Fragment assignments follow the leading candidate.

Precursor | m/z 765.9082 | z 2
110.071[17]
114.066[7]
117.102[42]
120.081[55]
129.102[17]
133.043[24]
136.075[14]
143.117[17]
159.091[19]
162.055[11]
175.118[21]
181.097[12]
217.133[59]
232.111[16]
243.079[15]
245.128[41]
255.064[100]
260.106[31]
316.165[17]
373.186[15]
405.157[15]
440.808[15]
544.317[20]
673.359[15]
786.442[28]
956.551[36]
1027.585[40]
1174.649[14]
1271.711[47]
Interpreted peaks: 175.118: y1, 544.317: y5, 673.359: y6, 786.442: y7, 956.551: y9, 1027.585: y10, 1174.649: y11, 1271.711: y12, 260.106: b2, 232.111: a2, 217.133: internal PF-CO, 245.128: internal PF, 316.165: internal PFA, 373.186: internal PFAG, 405.157: internal C(cam)PF, 120.081: imm F, 133.043: imm C(cam)
Top hit: VC(cam)PFAGILENGVVR
Assignment confidence: very strong, 99%
Alternatives: none found
Chemical formula: C68H111N19O19S
Precursor mass error: -0.4 ppm
Cleavages seen: 8 of 13
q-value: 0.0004
Source protein: Beta-2-glycoprotein 1 (Apoh, P26644)
Location: 35-48

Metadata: organism=Rattus norvegicus. Recorded for this sample: method: nanoLC-MS/MS, data-dependent acquisition, label-free. The protein sample was treated with trypsin for digestion.